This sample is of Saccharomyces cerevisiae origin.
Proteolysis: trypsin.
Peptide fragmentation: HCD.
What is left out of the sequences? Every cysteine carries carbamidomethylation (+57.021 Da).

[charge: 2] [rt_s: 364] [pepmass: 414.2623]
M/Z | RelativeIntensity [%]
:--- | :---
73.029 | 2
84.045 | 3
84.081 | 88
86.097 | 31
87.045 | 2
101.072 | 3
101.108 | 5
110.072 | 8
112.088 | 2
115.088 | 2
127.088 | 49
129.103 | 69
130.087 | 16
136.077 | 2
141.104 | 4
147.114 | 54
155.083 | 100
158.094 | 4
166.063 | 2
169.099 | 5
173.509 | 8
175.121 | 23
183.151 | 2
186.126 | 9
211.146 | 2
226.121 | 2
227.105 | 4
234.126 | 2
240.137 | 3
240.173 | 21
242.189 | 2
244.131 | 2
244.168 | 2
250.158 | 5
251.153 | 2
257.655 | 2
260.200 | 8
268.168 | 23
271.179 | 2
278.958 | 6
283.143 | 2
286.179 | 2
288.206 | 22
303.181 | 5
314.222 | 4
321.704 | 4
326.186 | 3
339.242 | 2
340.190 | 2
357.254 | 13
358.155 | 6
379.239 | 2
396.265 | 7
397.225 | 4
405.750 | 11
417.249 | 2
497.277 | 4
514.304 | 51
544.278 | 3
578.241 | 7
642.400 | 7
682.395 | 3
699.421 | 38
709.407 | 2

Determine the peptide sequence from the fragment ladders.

Precursor m/z 414.2623 at 2+ works out to 826.510 Da neutral mass.

y series, read from the C-terminus, beginning at water plus a proton (19.018):
y1 175.121: +156.103 = R
y2 288.206: +113.085 = L/I
y3 417.249: +129.043 = E
y4 514.304: +97.055 = P
y5 642.400: +128.096 = K
y6 699.421: +57.021 = G
End of the y ladder to MH+: 128.10 = K

Stepping through the b ions from the N-terminus, beginning from a proton (1.007):
b2 186.126: +185.119 = tentatively G + K, order unknown
b3 314.222: +128.096 = K

We match the spectrum to KGKPELR, calculated mass 826.502 Da. These steps cannot tell L from I.

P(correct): 99%
Interpreted peaks:
* 84.081 = K-NH3 immonium
* 514.304 = y4
* 699.421 = y6
* 86.097 = L/I immonium
* 175.121 = y1
* 288.206 = y2
* 405.750 = p-NH3 2+
* 186.126 = b2
* 642.400 = y5
* 101.108 = a1
* 169.099 = b2-NH3
* 314.222 = b3
* 497.277 = y4-NH3
* 158.094 = y1-NH3
* 321.704 = y5 2+
* 84.045 = E-H2O immonium
* 682.395 = y6-NH3
* 112.088 = R-NH3 immonium
* 271.179 = y2-NH3
* 257.655 = y4 2+
* 340.190 = int(PEL)
* 417.249 = y3